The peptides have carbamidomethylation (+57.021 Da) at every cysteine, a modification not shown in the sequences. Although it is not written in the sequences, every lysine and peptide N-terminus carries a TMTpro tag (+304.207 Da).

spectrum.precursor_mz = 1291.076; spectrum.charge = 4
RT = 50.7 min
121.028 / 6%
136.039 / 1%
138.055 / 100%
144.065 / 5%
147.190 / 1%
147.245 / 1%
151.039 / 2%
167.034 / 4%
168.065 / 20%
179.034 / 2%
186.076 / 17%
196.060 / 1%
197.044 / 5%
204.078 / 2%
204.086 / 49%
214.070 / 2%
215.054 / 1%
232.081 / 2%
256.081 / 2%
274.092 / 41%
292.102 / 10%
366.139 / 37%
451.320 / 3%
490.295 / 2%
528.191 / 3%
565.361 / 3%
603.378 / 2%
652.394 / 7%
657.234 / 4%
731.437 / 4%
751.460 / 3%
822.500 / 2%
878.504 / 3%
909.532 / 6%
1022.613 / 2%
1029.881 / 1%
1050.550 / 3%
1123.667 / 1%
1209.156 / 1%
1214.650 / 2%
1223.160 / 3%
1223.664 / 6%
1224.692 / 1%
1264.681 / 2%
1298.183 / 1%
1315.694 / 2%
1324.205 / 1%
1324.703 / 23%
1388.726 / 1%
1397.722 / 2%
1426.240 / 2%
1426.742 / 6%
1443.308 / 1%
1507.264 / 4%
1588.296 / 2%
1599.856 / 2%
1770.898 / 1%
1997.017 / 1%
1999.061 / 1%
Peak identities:
oxonium HexNAc fragment: 138.06
oxonium HexNAc: 204.09
oxonium NeuAc-H2O: 274.09
oxonium HexHexNAc: 366.14
Y1^2+: 1324.70
oxonium HexNAc-2H2O: 168.07
oxonium HexNAc-H2O: 186.08
oxonium NeuAc: 292.10
y3: 652.39
Y0^2+ M+1: 1223.66
Y2^2+ M+1: 1426.74
y6: 909.53
oxonium HexNAc fragment: 144.07
Y3^2+: 1507.26
oxonium HexHexNAcNeuAc: 657.23
b4: 731.44
y2: 565.36
b5: 878.50
y1: 451.32
b7: 1050.55
oxonium Hex2HexNAc: 528.19
Y0^2+: 1223.16
y4: 751.46
Y4^2+: 1588.30
b2: 490.30
Y2^2+: 1426.24
b3: 603.38
Y1+Fuc^2+: 1397.72
y5: 822.50
y7: 1022.61
y8: 1123.67
Match: ANIQFGDN[+2715.9626]GTTISAVSNK
Conf.: very likely
PTMs: an N-glycan of composition HexNAc5Hex6Fuc1NeuAc2 on N8 | Chemical formula: C197[13C]14H344N32[15N]4O110 | Intensity explained: 88% | Backbone bonds with an ion: 13 of 17 | From protein: Lysosome membrane protein 2 (SCARB2, Q14108)

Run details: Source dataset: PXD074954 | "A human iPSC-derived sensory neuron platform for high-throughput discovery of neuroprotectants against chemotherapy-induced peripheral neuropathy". The sample was obtained from Homo sapiens. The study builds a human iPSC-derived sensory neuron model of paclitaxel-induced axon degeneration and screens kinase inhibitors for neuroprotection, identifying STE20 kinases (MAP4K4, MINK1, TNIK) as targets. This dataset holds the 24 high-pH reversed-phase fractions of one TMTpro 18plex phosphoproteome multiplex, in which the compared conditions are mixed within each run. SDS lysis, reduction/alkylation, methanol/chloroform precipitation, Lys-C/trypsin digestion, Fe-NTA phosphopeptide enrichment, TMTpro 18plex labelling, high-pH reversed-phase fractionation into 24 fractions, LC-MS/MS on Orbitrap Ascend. Recorded for this sample: run type: fraction series; extract: Fe-NTA phosphopeptide enrichment; fraction: 13. The enzyme used for digestion was trypsin. Mass spectrometer Orbitrap Ascend, fragmentation HCD.